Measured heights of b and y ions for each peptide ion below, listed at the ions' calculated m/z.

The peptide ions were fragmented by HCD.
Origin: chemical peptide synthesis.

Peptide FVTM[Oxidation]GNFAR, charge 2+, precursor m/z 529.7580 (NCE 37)
175.119 35 "y1" | 246.156 10 "y2" |
247.144 27 "b2" | 348.192 4 "b3" |
356.166 6 "y6++" | 393.224 10 "y3" |
406.690 7 "y7++" | 507.267 12 "y4" |
564.289 100 "y5" | 711.324 18 "y6" |
812.372 36 "y7" | 813.360 11 "b7" |
911.440 3 "y8"

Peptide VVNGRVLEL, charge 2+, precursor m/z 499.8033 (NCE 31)
132.102 9 "y1" | 199.144 14 "b2" |
261.145 1 "y2" | 313.187 1 "b3" |
313.193 1 "b6++" | 526.310 3 "b5" |
625.378 5 "b6" | 629.398 1 "y5" |
686.420 10 "y6" | 800.462 100 "y7" |
867.505 9 "b8" | 899.531 17 "y8"

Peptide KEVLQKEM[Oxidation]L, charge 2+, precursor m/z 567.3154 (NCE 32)
132.102 8 "y1" | 258.145 47 "b2" |
279.137 35 "y2" | 357.213 47 "b3" |
408.180 13 "y3" | 428.250 18 "b7++" |
501.768 27 "b8++" | 536.275 88 "y4" |
598.356 52 "b5" | 664.333 71 "y5" |
726.451 20 "b6" | 777.417 83 "y6" |
855.493 22 "b7" | 876.486 100 "y7" |
1005.529 56 "y8"

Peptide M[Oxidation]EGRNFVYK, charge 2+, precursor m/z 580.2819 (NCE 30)
147.113 67 "y1" | 277.085 2 "b2" |
302.629 2 "b5++" | 310.176 86 "y2" |
376.163 23 "b6++" | 409.245 7 "y3" |
425.697 9 "b7++" | 442.243 18 "y7++" |
604.251 3 "b5" | 751.319 36 "b6" |
850.388 100 "b7" | 883.478 12 "y7" |
1012.521 5 "y8" | 1013.451 43 "b8"

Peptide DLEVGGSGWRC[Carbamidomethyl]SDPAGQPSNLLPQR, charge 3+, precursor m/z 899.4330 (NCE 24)
175.119 3 "y1" | 229.118 31 "b2" |
358.161 53 "b3" | 400.230 50 "y3" |
457.229 14 "b4" | 462.767 38 "y8++" |
513.314 15 "y4" | 514.251 3 "b5" |
526.796 3 "y9++" | 571.272 3 "b6" |
626.398 6 "y5" | 639.352 28 "y12++" |
658.304 4 "b7" | 710.302 7 "b13++" |
740.441 4 "y6" | 794.346 6 "b15++" |
822.857 5 "b16++" | 827.473 5 "y7" |
886.886 16 "b17++" | 898.447 6 "y16++" |
924.526 100 "y8" | 991.487 4 "y17++" |
1019.997 9 "y18++" | 1052.585 7 "y9" |
1057.506 4 "b10" | 1063.513 11 "y19++" |
1092.024 18 "y20++" | 1092.492 23 "b21++" |
1109.606 14 "y10" | 1120.535 63 "y21++" |
1149.034 4 "b22++" | 1170.069 23 "y22++" |
1234.590 8 "y23++" | 1277.696 19 "y12" |
1304.569 4 "b12" | 1419.596 22 "b13" |
1644.707 3 "b16" | 1772.766 6 "b17"

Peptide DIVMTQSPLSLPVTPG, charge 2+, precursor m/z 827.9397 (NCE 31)
173.092 100 "y2" | 229.118 13 "b2" |
274.140 24 "y3" | 328.187 19 "b3" |
459.227 6 "b4" | 470.261 17 "y5" |
560.275 4 "b5" | 583.345 1 "y6" |
688.333 2 "b6" | 775.365 13 "b7" |
880.514 2 "y9" | 985.502 2 "b9" |
1072.534 3 "b10" | 1185.618 2 "b11"

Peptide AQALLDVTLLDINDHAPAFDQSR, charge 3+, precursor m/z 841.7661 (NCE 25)
200.103 63 "b2" | 271.140 51 "b3" |
384.224 22 "b4" | 612.335 14 "b6" |
685.826 18 "y12++" | 799.882 25 "y14++" |
820.395 31 "y7" | 856.424 23 "y15++" |
906.947 69 "y16++" | 956.482 50 "y17++" |
1013.995 100 "y18++" | 1070.537 84 "y19++" |
1127.079 43 "y20++" | 1162.598 100 "y21++"

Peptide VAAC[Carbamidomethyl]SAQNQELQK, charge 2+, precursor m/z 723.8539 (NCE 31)
147.113 38 "y1" | 171.113 70 "b2" |
242.150 41 "b3" | 275.171 19 "y2" |
388.255 25 "y3" | 517.298 21 "y4" |
645.357 11 "y5" | 759.400 48 "y6" |
887.458 42 "y7" | 958.495 47 "y8" |
1045.527 100 "y9" | 1059.452 8 "b10" |
1205.558 42 "y10" | 1276.595 27 "y11"

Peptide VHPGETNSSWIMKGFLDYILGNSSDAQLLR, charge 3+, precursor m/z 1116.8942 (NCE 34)
175.119 14 "y1" | 237.135 100 "b2" |
288.203 5 "y2" | 334.187 1 "b3" |
401.287 4 "y3" | 520.251 2 "b5" |
529.346 4 "y4" | 548.246 1 "b10++" |
600.383 36 "y5" | 715.410 4 "y6" |
735.342 2 "b7" | 802.442 7 "y7" |
839.444 1 "y15++" | 889.474 14 "y8" |
909.406 4 "b9" | 1003.517 11 "y9" |
1005.536 3 "y18++" | 1031.988 1 "b18++" |
1060.538 50 "y10" | 1095.485 5 "b10" |
1173.622 40 "y11" | 1208.569 6 "b11" |
1286.706 13 "y12" | 1339.610 4 "b12" |
1449.770 13 "y13" | 1556.774 4 "y28++" |
1564.797 9 "y14" | 1677.881 5 "y15" |
1881.970 6 "y17"

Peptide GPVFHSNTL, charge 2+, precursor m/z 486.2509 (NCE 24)
132.102 60 "y1" | 155.081 73 "b2" |
233.150 55 "y2" | 254.150 30 "b3" |
347.193 2 "y3" | 370.180 10 "b7++" |
401.218 7 "b4" | 409.214 2 "y7++" |
420.704 71 "b8++" | 434.225 5 "y4" |
457.740 30 "y8++" | 538.277 24 "b5" |
571.283 22 "y5" | 625.309 9 "b6" |
718.352 77 "y6" | 739.352 53 "b7" |
817.420 73 "y7" | 840.400 100 "b8"

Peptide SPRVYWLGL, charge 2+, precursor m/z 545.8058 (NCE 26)
132.102 32 "y1" | 189.123 71 "y2" |
302.207 8 "y3" | 395.206 13 "b6++" |
451.748 8 "b7++" | 480.259 11 "b8++" |
603.325 14 "b5" | 789.404 59 "b6" |
902.488 100 "b7" | 959.510 34 "b8"

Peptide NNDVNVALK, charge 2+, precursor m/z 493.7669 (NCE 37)
147.113 78 "y1" | 229.093 32 "b2" |
260.197 63 "y2" | 331.234 97 "y3" |
344.120 19 "b3" | 430.302 41 "y4" |
443.188 7 "b4" | 544.345 100 "y5" |
557.231 1 "b5" | 643.414 53 "y6" |
656.300 1 "b6" | 758.441 39 "y7" |
872.484 7 "y8"